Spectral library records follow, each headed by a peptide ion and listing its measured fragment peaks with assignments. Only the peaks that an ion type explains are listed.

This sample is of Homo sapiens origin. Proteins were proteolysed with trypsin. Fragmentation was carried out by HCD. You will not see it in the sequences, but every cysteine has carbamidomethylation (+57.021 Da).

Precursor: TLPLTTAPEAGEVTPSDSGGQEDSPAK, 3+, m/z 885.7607
102.055  5% (E immonium)
147.113  12% (y1)
183.149  9% (internal-LP-CO)
187.071  5% (internal-GE)
187.144  22% (a2)
201.124  9% (y2-NH3)
211.143  11% (internal-LP)
215.141  16% (b2)
227.102  5% (internal-PE)
258.106  4% (internal-QE)
294.180  10% (b3-H2O)
298.138  5% (internal-APE)
312.191  13% (b3)
315.201  19% (y3)
402.232  16% (y4)
413.239  5% (internal-PLTT)
484.202  13% (internal-PEAGE)
484.277  13% (internal-PLTTA)
583.273  5% (internal-PEAGEV)
628.768  13% (y13-H2O++)
637.779  100% (y13++)
679.291  9% (y14-H2O++)
680.396  10% (b7-H2O)
688.301  29% (y14++)
698.405  5% (b7)
888.411  18% (y9)
970.423  13% (y20-H2O++)
975.441  17% (y10)
979.431  10% (y20++)
1090.462  12% (y11)
1177.486  11% (y12)
1181.599  9% (b12)
1256.545  5% (y13-H2O)
1257.519  5% (y13-NH3)
1274.552  84% (y13)
1375.578  20% (y14)
Match confidence: very high

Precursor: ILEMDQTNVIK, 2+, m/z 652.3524
101.071  12% (Q immonium)
102.056  4% (E immonium)
129.103  27% (y1-H2O)
130.086  14% (y1-NH3)
147.113  33% (y1)
199.181  100% (a2)
215.140  24% (internal-LE-CO)
227.176  54% (b2)
243.135  22% (internal-LE)
244.093  6% (internal-DQ)
260.196  12% (y2)
356.221  22% (b3)
473.310  5% (y4)
685.390  5% (y6-NH3)
817.447  31% (y7)
931.449  14% (y8-NH3)
948.486  42% (y8)
1059.519  4% (y9-H2O)
1060.517  4% (y9-H2O isotope)
1077.526  57% (y9)
1190.611  6% (y10)
Match confidence: very high

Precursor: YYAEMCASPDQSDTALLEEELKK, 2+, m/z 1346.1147
129.102  55% (y1-H2O)
133.043  13% (C(cam) immonium)
136.076  71% (Y immonium)
201.087  29% (internal-AE)
232.075  18% (internal-CA)
235.108  14% (internal-YA)
242.187  12% (internal-LK)
275.208  37% (y2)
292.079  26% (internal-MC)
299.139  92% (a2)
301.096  12% (internal-CAS-H2O)
319.107  27% (internal-CAS)
327.134  92% (b2)
332.128  36% (internal-AEM)
341.146  24% (internal-PDQ)
363.116  21% (internal-MCA)
364.151  49% (internal-YAE)
372.177  13% (internal-LEE)
388.134  14% (internal-EEE)
388.292  26% (y3)
398.171  87% (b3)
403.111  18% (internal-EMC-H2O)
421.121  13% (internal-EMC)
428.178  19% (internal-SPDQ)
492.158  18% (internal-AEMC)
495.191  20% (internal-YAEM)
499.218  24% (a4)
501.220  19% (internal-LEEE)
517.333  22% (y4)
527.214  69% (b4)
543.205  30% (internal-PDQSD)
646.378  35% (y5)
658.254  15% (b5)
757.411  13% (y6-H2O)
775.419  45% (y6)
888.503  52% (y7)
1001.588  34% (y8)
1072.624  17% (y9)
1173.672  38% (y10)
1288.702  13% (y11)
1375.729  25% (y12)
1486.767  22% (y13-NH3)
1503.788  20% (y13)
1504.788  25% (y13 isotope)
1618.819  15% (y14)
1715.870  79% (y15)
1716.872  100% (y15 isotope)
1802.900  24% (y16)
1803.899  34% (y16 isotope)
1873.946  11% (y17)
1874.945  21% (y17 isotope)
Match confidence: very high

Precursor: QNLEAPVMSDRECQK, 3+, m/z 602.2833
101.071  27% (a1)
102.055  8% (E immonium)
104.053  11% (M immonium)
129.102  39% (y1-H2O)
130.086  13% (y1-NH3)
147.113  23% (y1)
169.097  11% (internal-AP)
169.133  30% (internal-PV-CO)
197.128  17% (internal-PV)
225.098  22% (b2-H2O)
226.081  19% (b2-NH3)
243.107  16% (b2)
243.133  20% (internal-LE)
338.180  7% (b3-H2O)
339.165  24% (b3-NH3)
417.193  7% (y3-H2O)
467.225  8% (b4-H2O)
468.209  9% (b4-NH3)
527.226  14% (y8++)
538.263  18% (b5-H2O)
576.756  7% (y9++)
596.277  57% (precursor-H2O+++)
616.283  7% (y10-H2O++)
616.774  9% (y10-NH3++)
625.285  100% (y10++)
660.805  54% (y11++)
716.320  19% (y12-H2O++)
720.340  8% (y5)
725.323  23% (y12++)
781.868  17% (y13++)
922.405  20% (y7)
1053.443  28% (y8)
Match confidence: very high

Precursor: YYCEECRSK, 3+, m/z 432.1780
102.055  7% (E immonium)
129.103  26% (y1-H2O)
130.087  13% (y1-NH3)
136.076  100% (Y immonium)
147.113  23% (y1)
299.140  23% (a2)
324.101  3% (internal-YC)
426.170  4% (precursor-H2O+++)
475.692  11% (y7-H2O++)
476.191  17% (y7-NH3++)
484.702  36% (y7++)
550.274  6% (y4)
566.231  28% (y8++)
679.312  4% (y5)
808.364  4% (y6)
Match confidence: very high